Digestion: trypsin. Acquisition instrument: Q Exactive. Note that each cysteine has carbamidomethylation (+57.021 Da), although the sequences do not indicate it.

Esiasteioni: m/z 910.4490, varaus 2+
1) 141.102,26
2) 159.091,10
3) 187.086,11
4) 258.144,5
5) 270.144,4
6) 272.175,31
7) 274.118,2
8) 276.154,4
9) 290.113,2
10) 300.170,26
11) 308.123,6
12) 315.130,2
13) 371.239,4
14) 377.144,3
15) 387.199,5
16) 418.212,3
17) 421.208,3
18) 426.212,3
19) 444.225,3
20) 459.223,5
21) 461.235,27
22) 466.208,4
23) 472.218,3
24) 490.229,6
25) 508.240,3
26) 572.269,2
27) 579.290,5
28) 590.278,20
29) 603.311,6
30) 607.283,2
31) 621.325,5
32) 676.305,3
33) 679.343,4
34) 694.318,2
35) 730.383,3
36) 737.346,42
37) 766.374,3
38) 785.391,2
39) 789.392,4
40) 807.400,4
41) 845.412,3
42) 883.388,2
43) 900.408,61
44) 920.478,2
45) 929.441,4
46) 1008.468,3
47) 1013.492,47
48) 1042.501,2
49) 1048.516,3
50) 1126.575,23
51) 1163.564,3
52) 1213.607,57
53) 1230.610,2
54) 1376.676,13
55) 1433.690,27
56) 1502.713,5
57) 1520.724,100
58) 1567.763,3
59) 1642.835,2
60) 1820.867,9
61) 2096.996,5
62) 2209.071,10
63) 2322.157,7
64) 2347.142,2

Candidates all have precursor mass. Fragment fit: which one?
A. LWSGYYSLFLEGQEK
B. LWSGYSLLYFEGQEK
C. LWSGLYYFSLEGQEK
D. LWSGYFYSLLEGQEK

LWSGYSLLYFEGQEK, candidate B.

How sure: 99%
Peak labels:
276.154 y2
461.235 y4
590.278 y5
737.346 y6
900.408 y7
1013.492 y8
1126.575 y9
1213.607 y10
1376.676 y11
1433.690 y12
1520.724 y13
300.170 b2
387.199 b3
444.225 b4
607.283 b5
694.318 b6
807.400 b7
920.478 b8
1230.610 b10
258.144 y2-H2O
572.269 y5-H2O
883.388 y7-NH3
1502.713 y13-H2O
426.212 b4-H2O
676.305 b6-H2O
789.392 b7-H2O
272.175 a2
579.290 a5
274.118 WS internal
290.113 SGY-H2O internal
308.123 SGY internal
315.130 EGQ internal
421.208 GYSL internal
159.091 imm W